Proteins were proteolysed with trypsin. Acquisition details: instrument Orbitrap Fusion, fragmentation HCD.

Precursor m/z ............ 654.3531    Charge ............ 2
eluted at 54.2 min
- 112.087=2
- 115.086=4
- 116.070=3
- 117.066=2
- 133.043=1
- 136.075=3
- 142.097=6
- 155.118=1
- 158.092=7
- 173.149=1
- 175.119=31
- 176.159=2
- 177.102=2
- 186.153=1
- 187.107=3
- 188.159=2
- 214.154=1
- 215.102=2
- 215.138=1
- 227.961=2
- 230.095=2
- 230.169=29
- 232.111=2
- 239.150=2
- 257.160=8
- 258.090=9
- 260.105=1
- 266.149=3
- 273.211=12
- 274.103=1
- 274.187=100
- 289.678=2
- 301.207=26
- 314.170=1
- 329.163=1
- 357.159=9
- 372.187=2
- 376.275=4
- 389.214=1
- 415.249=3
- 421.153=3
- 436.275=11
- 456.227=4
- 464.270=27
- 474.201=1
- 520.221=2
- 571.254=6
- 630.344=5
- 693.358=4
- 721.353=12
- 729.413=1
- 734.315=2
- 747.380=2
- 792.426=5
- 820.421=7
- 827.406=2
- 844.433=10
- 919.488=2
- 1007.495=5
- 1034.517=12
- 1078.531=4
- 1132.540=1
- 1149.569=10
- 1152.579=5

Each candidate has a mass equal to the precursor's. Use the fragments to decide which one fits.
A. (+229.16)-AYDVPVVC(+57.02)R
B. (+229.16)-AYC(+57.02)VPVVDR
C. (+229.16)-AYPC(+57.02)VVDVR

(+229.16)-AYPC(+57.02)VVDVR, option C. In terms of matched b and y ions, the counts are 7 for A, 8 for B and 12 for C.

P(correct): 99%
Labelled peaks: 274.187 is y(2); 175.119 is y(1); 230.169 is tag ion; 464.270 is b(2); 301.207 is b(1); 721.353 is b(4); 273.211 is a(1); 1034.517 is b(7); 436.275 is a(2); 844.433 is y(7); 258.090 is PC(+57.02) internal; 357.159 is PC(+57.02)V internal; 257.160 is y(2)-NH3; 158.092 is y(1)-NH3; 820.421 is b(5); 571.254 is PC(+57.02)VVD internal; 792.426 is a(5); 1007.495 is y(8); 693.358 is a(4); 456.227 is PC(+57.02)VV internal; 136.075 is imm(Y); 421.153 is YPC(+57.02) internal; 187.107 is VD-CO internal; 230.095 is PC(+57.02)-CO internal; 919.488 is b(6); 112.087 is imm(R-NH3); 520.221 is YPC(+57.02)V internal; 372.187 is y(3)-NH3; 747.380 is y(6); 232.111 is C(+57.02)V-CO internal; 827.406 is y(7)-NH3; 215.102 is VD internal; 133.043 is imm(C(cam)); 389.214 is y(3); 314.170 is VVD internal; 474.201 is C(+57.02)VVD internal; 260.105 is C(+57.02)V internal